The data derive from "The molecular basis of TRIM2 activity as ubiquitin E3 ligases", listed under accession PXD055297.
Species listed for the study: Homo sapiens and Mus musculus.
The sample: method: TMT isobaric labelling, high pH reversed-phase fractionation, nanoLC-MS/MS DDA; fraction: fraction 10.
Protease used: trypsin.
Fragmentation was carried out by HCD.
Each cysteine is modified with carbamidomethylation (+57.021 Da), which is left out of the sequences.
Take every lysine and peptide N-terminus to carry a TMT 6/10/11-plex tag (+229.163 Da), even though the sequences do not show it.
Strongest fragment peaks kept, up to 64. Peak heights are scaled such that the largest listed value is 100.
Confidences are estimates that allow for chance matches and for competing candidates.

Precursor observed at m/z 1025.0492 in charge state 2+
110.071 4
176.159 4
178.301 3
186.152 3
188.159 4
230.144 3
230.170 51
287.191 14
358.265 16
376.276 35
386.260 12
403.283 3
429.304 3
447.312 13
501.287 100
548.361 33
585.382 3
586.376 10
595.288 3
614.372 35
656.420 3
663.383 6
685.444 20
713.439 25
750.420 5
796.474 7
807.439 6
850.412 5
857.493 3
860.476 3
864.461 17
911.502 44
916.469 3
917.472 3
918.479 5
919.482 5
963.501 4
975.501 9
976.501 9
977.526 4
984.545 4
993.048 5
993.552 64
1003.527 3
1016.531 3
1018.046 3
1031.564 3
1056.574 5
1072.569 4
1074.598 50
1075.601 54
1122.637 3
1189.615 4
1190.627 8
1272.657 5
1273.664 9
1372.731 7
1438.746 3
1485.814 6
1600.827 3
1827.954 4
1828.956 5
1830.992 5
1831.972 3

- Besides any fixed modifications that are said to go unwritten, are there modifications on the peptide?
  Yes. On the peptide: oxidation on M6.

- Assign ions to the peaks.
  y1 (376.276); y2 (447.312); y3 (548.361); y4 (663.383); y5 (750.420); y6 (807.439); y7 (864.461); y9 (1074.598); y10 (1189.615); b1 (287.191); b2 (386.260); b3 (501.287); b4 (614.372); b5 (713.439); b6 (860.476); b7 (975.501); y2-H2O (429.304); y11-CH4SO (1272.657); b6-CH4SO (796.474); b7-CH4SO (911.502); a2 (358.265); a4 (586.376); a5 (685.444); precursor-CH4SO++ (993.048); precursor-NH3++ (1016.531); intact tag (230.170); b7 iso1 (976.501); y9 iso1 (1075.601)

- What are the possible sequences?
  GVDIVM[Oxidation]DPLGGSDTAK, secure

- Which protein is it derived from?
  Synaptic vesicle membrane protein VAT-1 homolog (VAT1, Q99536, Homo sapiens), residues 256 to 271 (other genes whose proteins hold it: 1).

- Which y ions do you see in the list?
  y1, y2, y3, y4, y5, y6, y7, y9 and y10.

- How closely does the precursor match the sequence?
  The theoretical value, m/z 1025.0506, yields a relative error of -1.3 ppm.

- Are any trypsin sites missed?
  None.